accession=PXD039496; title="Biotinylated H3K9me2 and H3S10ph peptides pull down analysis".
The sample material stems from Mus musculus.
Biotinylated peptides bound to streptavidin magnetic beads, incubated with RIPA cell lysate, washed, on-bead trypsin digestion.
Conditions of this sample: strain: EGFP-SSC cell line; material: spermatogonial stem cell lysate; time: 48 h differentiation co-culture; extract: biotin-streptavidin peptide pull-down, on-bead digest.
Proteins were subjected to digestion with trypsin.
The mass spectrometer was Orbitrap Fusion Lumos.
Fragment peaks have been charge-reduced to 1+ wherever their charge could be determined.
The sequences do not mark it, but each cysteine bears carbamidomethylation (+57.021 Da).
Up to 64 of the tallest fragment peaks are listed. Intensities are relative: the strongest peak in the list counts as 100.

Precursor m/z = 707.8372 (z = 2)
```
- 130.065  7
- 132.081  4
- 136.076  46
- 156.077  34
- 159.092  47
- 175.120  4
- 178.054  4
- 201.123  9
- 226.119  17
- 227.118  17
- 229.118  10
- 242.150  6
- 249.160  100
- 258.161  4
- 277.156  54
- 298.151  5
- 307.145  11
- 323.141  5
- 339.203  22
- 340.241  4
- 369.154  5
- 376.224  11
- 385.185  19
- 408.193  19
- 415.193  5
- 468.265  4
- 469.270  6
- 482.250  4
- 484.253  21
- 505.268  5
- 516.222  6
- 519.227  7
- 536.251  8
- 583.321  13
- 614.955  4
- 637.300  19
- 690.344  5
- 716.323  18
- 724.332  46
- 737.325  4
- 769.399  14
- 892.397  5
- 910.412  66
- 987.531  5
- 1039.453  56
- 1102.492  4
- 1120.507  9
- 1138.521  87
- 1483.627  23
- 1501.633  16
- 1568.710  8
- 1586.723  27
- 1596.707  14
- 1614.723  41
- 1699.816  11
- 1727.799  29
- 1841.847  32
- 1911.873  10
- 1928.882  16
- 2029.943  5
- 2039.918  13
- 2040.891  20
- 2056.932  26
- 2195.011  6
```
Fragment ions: 249.160 is a2 | 1138.521 is y9 | 910.412 is y7 | 1039.453 is y8 | 277.156 is b2 | 159.092 is immonium W | 136.076 is immonium Y | 724.332 is y6 | 408.193 is y3 | 637.300 is y5 | 307.145 is y2 | 376.224 is b3 | 229.118 is int(VE) | 1120.507 is y9-H2O | 201.123 is int(VE-CO) | 536.251 is y4 | 519.227 is y4-NH3 | 892.397 is y7-H2O | 505.268 is b4
What it could be:
1. YIVEWSTQTCK, 0.99
Mods: only the fixed ones
Share of listed intensity explained: 52%
Protein match: WD repeat-containing protein 43 (Wdr43, Q6ZQL4)
Residues: 149-159
Taxon: Mus musculus
Neutral mass: 1413.660 Da